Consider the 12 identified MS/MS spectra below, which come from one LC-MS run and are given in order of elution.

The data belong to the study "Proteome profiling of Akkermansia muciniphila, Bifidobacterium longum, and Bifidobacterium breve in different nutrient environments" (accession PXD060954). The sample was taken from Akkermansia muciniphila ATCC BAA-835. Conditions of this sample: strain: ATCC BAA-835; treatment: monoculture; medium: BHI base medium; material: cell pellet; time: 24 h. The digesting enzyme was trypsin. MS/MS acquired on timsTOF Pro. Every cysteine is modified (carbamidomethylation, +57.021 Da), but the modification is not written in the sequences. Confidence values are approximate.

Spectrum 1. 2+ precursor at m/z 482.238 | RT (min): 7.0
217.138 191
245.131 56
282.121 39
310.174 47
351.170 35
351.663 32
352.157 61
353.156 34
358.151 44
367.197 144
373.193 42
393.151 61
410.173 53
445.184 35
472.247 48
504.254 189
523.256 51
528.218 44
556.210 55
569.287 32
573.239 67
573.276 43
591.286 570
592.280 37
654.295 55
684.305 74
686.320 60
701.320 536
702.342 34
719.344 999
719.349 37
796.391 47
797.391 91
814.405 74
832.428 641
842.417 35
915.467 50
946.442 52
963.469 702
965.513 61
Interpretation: MLQSHGYK
Confidence: very high, 99%
Protein match: Sulfatase (Amuc_0121, B2ULS2) | Observed mass: 962.461 Da | Residues the ladder does not order: Y7-K8
Explained peaks:
- a2, 217.138
- b2, 245.131
- int. SHG, 282.121
- y2, 310.174
- y6-H2O²⁺, 351.170
- y6-NH3²⁺, 351.663
- int. QSH, 353.156
- int. HGY, 358.151
- y3, 367.197
- b3, 373.193
- int. SHGY, 445.184
- y4, 504.254
- y5-H2O, 573.276
- y5, 591.286
- b6, 654.295
- y6, 719.349
- y7-H2O, 814.405
- y7, 832.428
- p, 963.469

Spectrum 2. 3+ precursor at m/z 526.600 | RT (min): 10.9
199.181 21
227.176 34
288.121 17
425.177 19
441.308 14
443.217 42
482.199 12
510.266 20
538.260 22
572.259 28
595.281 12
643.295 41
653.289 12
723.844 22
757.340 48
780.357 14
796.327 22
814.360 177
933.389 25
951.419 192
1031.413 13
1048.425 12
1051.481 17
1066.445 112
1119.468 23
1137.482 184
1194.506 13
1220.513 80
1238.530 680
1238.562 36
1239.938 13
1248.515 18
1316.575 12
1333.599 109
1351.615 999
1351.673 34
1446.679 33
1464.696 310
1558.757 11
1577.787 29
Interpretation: LLITADHGNAEHMR
Confidence: very high, 99%
Protein match: 2,3-bisphosphoglycerate-independent phosphoglycerate mutase (gpmI, B2UMU5) | Observed mass: 1576.778 Da | Residues the ladder does not order: H12-R14
Explained peaks:
- a2, 199.181
- b2, 227.176
- int. TAD, 288.121
- int. TADH, 425.177
- b4, 441.308
- y3, 443.217
- y4, 572.259
- y5, 643.295
- y13-H2O²⁺, 723.844
- y6, 757.340
- y7, 814.360
- y8, 951.419
- y9-H2O, 1048.425
- y9, 1066.445
- y10-H2O, 1119.468
- y10, 1137.482
- y11-H2O, 1220.513
- y11, 1238.530
- y12-H2O, 1333.599
- y12, 1351.615
- y13-H2O, 1446.679
- y13, 1464.696
- p, 1577.787

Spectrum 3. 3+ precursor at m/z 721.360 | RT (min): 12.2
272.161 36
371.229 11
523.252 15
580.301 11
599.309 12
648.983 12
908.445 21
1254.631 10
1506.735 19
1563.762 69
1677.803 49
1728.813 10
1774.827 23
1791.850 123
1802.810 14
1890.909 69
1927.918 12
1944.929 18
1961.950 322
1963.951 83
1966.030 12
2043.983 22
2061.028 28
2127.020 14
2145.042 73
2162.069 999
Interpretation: TVAVNNGPNHLHGGIQGFDSK
Confidence: high, 90%
Protein match: Aldose 1-epimerase (Amuc_1309, B2URP8) | Observed mass: 2161.058 Da | Residues the ladder does not order: P8-L11, G13-K21
Explained peaks:
- b3, 272.161
- b4, 371.229
- y10²⁺, 523.252
- b6, 599.309
- y9, 908.445
- b12, 1254.631
- y14, 1506.735
- y15, 1563.762
- y16, 1677.803
- y17-NH3, 1774.827
- y17, 1791.850
- y18, 1890.909
- y19-NH3, 1944.929
- y19, 1961.950
- y20-NH3, 2043.983
- y20, 2061.028
- p, 2162.069

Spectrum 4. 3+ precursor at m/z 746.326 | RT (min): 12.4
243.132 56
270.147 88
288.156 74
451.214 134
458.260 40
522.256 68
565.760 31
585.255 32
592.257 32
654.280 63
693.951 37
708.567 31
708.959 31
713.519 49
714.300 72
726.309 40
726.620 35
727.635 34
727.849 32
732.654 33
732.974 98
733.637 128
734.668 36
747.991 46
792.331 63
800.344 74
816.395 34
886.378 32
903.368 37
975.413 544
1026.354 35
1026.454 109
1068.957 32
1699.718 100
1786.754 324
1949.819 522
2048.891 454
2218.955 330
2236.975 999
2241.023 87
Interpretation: TSVYSTQYHDPDTGYIM(+15.99)DK
Confidence: high, 90%
Protein match: Uncharacterized protein (Amuc_0536, B2UP04) | Observed mass: 2235.956 Da | Residues the ladder does not order: T1-S2, T6-Y8, H9-Y15, I16-K19
Explained peaks:
- b3-H2O, 270.147
- b3, 288.156
- b4, 451.214
- y4-CH4SO, 458.260
- y4, 522.256
- y11²⁺, 654.280
- y16²⁺, 975.413
- y14, 1699.718
- y15, 1786.754
- y16, 1949.819
- y17, 2048.891
- p, 2236.975

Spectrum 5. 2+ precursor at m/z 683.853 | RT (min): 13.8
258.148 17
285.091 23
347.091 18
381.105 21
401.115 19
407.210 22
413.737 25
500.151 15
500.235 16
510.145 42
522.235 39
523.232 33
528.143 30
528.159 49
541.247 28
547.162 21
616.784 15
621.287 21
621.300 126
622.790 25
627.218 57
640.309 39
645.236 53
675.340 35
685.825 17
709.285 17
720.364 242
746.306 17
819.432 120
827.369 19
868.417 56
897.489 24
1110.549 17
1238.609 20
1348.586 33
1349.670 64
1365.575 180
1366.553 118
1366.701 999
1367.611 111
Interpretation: KELQDLVAYCK
Confidence: high, 90%
Protein match: beta-N-acetylhexosaminidase (Amuc_1032, B2UQX3) | Observed mass: 1365.691 Da | Residues the ladder does not order: L3-Q4, D5-L6, Y9-K11
Explained peaks:
- b2, 258.148
- b7²⁺, 413.737
- y4-H2O, 523.232
- y4, 541.247
- y5, 640.309
- p-NH3²⁺, 675.340
- y7, 868.417
- b8, 897.489
- y10, 1238.609
- p, 1366.701
Apparently also in the isolation window: EGDDEVVVDTMR/2 at m/z 682.80, with y3 407.210, y4 522.235, y5 621.300, b6 645.236

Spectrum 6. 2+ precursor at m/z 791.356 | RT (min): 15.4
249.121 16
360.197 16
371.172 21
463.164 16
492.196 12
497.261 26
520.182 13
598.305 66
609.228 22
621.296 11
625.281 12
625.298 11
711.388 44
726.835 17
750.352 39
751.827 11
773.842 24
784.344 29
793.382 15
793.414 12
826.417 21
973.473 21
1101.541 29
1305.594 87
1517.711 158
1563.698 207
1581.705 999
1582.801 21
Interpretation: EFGM(+15.99)GAFDLTHQGR
Confidence: very high, 99%
Protein match: Uncharacterized protein (Amuc_2112, B2UPP3) | Observed mass: 1580.697 Da | Residues the ladder does not order: G3-M4, G5-A6, Q12-R14
Explained peaks:
- a2, 249.121
- y3, 360.197
- b4-H2O, 463.164
- y4, 497.261
- b5-H2O, 520.182
- y5, 598.305
- b6, 609.228
- y6, 711.388
- y13²⁺, 726.835
- y7, 826.417
- y8, 973.473
- y10, 1101.541
- y12, 1305.594
- p, 1581.705

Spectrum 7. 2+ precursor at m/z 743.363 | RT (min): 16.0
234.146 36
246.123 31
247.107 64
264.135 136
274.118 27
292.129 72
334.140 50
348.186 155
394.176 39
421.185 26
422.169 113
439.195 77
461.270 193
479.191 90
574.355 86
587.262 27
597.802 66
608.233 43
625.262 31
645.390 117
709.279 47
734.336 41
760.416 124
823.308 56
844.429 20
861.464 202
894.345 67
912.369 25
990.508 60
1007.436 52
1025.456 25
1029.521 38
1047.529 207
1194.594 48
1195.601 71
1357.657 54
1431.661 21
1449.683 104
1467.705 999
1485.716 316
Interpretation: QYFGETDAIINSK
Confidence: very high, 99%
Protein match: Triosephosphate isomerase (tpiA, B2UP29) | Observed mass: 1484.711 Da | Residues the ladder does not order: S12-K13
Explained peaks:
- y2, 234.146
- a2, 264.135
- b2-H2O, 274.118
- b2, 292.129
- int. FGE, 334.140
- y3, 348.186
- b3-H2O, 421.185
- b3-NH3, 422.169
- b3, 439.195
- y4, 461.270
- b4-NH3, 479.191
- y5, 574.355
- y11²⁺, 597.802
- b5-NH3, 608.233
- b5, 625.262
- y6, 645.390
- b6-NH3, 709.279
- y7, 760.416
- y8-NH3, 844.429
- y8, 861.464
- b8, 912.369
- y9, 990.508
- b9-H2O, 1007.436
- b9, 1025.456
- y10-H2O, 1029.521
- y10, 1047.529
- y11, 1194.594
- y12, 1357.657
- p, 1485.716

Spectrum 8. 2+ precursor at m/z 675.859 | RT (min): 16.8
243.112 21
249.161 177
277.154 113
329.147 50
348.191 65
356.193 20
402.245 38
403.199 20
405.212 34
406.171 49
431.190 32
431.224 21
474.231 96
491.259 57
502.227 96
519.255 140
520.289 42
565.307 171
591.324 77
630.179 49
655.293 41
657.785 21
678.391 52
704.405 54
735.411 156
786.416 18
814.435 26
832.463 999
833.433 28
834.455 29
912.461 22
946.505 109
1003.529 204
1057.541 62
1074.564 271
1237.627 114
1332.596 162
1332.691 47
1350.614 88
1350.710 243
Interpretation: LYAGNPGLYNLR
Confidence: high, 85%
Could also be: IYAGNPGLYNLR [very low, 15%]
The I/L forms fit the peaks equally well.
Protein match: TPR repeat-containing protein (Amuc_0316, B2UMV2) | Observed mass: 1349.703 Da | Residues the ladder does not order: N10-R12
Explained peaks, assuming the first:
- a2, 249.161
- b2, 277.154
- b3, 348.191
- y3, 402.245
- b4, 405.212
- int. YAGN, 406.171
- int. PGLY, 431.224
- a5, 491.259
- b5-NH3, 502.227
- b5, 519.255
- y4, 565.307
- y5, 678.391
- y6, 735.411
- b8, 786.416
- y7, 832.463
- y8, 946.505
- y9, 1003.529
- y10-NH3, 1057.541
- y10, 1074.564
- y11, 1237.627
- p, 1350.710

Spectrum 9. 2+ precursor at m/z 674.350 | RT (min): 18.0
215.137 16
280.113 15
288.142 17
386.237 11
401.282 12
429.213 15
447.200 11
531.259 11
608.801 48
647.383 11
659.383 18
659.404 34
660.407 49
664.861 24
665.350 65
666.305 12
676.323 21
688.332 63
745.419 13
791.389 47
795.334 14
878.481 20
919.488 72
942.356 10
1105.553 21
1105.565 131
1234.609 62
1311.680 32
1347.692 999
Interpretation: LEWKDEWTLK
Confidence: high, 90%
Protein match: Beta-glucanase (Amuc_0697, B2UPZ9) | Observed mass: 1346.685 Da | Residues the ladder does not order: D5-K10
Explained peaks:
- a2, 215.137
- b3, 429.213
- y9-H2O²⁺, 608.801
- p-H2O²⁺, 665.350
- y6, 791.389
- y7, 919.488
- y8, 1105.565
- y9, 1234.609
- p, 1347.692

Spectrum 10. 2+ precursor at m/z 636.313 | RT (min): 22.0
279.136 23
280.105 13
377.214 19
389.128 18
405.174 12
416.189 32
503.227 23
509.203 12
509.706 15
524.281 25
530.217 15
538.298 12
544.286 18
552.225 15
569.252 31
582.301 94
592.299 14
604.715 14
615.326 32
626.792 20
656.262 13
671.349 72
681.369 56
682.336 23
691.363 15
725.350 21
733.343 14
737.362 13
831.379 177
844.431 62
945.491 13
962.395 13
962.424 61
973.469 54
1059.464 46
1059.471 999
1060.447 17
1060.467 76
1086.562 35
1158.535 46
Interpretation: IVPMCFFTTR
Confidence: very high, 99%
Protein match: Protein tyrosine phosphatase (Amuc_0736, B2UQ37) | Observed mass: 1270.611 Da | Residues the ladder does not order: T8-R10
Explained peaks:
- y3, 377.214
- int. PMC, 389.128
- y6²⁺, 416.189
- y4, 524.281
- y5, 671.349
- y6, 831.379
- y7, 962.424
- y8, 1059.471
- y8 iso1, 1060.467
- y9, 1158.535
Apparently also in the isolation window: SVLEYVPYFR/2 at m/z 636.83, with y4 582.301, b5 592.299, y5 681.369, b6 691.363, y6 844.431, y7 973.469, y8 1086.562

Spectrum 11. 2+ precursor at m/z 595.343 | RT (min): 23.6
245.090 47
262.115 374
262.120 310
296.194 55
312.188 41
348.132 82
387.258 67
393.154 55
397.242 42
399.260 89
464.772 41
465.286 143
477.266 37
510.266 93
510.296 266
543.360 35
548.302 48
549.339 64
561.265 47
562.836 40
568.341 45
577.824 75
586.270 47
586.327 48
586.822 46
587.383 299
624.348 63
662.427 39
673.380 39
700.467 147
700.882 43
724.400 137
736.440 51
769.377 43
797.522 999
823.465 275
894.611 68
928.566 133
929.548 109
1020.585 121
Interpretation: FNMPLTVLVR
Confidence: high, 90%
Protein match: Aldo/keto reductase (Amuc_1802, B2UN09) | Observed mass: 1188.671 Da | Residues the ladder does not order: F1-N2, T6-R10
Explained peaks:
- b2-NH3, 245.090
- b2, 262.120
- int. PLT, 312.188
- b3, 393.154
- y7²⁺, 399.260
- b5-NH3, 586.270
- p-H2O²⁺, 586.327
- p-NH3²⁺, 586.822
- y5, 587.383
- y6, 700.467
- y7, 797.522
- y8, 928.566

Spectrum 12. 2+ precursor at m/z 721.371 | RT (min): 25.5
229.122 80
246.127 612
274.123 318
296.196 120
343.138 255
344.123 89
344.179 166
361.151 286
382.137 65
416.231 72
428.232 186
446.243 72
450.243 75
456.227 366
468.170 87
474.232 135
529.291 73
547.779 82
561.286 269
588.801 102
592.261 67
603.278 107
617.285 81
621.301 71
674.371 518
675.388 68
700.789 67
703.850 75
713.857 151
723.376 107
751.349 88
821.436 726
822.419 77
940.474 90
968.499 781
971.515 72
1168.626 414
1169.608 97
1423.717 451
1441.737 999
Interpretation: CLSLFFIDEVAK
Confidence: very high, 99%
Protein match: Type III restriction protein res subunit (Amuc_1522, B2ULF6) | Observed mass: 1440.727 Da | Residues the ladder does not order: C1-L2, D8-K12
Explained peaks:
- a2, 246.127
- b2, 274.123
- b3-H2O, 343.138
- b3, 361.151
- a4, 446.243
- b4-H2O, 456.227
- b4, 474.232
- y5, 561.286
- b5, 621.301
- y6, 674.371
- y7, 821.436
- y8, 968.499
- y10, 1168.626
- p, 1441.737